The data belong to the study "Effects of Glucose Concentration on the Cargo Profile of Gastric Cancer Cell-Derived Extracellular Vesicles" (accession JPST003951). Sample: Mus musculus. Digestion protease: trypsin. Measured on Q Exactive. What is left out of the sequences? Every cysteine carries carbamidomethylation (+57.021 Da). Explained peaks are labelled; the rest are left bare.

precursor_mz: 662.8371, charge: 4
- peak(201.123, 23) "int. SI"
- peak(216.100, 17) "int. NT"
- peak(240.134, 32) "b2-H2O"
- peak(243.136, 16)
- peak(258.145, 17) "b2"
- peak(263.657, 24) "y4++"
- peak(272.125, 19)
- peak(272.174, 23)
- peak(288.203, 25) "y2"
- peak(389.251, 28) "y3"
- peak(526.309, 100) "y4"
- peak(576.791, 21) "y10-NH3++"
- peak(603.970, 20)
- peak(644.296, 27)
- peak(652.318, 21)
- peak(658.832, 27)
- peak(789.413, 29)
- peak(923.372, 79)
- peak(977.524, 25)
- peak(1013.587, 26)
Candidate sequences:
- EKELESIKETYENTSNQVHTLR (0.60)
Neutral mass: 2647.319 Da